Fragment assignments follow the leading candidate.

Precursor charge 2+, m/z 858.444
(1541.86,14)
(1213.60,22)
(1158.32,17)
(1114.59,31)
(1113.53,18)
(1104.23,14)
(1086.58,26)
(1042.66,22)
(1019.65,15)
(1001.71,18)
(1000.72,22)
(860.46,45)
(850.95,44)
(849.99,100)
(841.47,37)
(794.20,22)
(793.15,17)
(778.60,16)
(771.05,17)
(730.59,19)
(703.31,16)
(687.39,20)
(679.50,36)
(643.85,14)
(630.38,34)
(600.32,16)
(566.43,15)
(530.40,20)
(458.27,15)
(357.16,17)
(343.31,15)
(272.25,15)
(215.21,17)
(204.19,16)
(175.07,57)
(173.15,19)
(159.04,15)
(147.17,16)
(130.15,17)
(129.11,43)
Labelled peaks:
* 175.07 = y1
* 530.40 = y4
* 630.38 = b6
* 679.50 = y10^2
* 1086.58 = y8
* 1541.86 = b13
Proposed peptides: {"SAAERDKWIENLQR": "90%"}
Mods: none
Bond coverage: 4 of 13
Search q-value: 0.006
Protein match: Ras/Rap GTPase-activating protein SynGAP (Syngap1, F6SEU4)
Organism: Mus musculus
Observed mass: 1714.873 Da
Residues whose order the peaks leave open: S1-E4, R5-D6, K7-E10, N11-Q13

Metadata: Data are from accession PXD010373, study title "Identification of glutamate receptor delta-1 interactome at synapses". Taxonomy: Mus musculus. Experimental condition: strain: Swiss; material: brain synaptic membrane fraction; time: postnatal day 15; extract: immunoprecipitation, on-bead tryptic digest. Proteolysis was carried out with trypsin. The mass spectrometer used was Orbitrap Fusion Lumos, with HCD as the fragmentation method. Expect fragment mass errors of up to 0.5 m/z.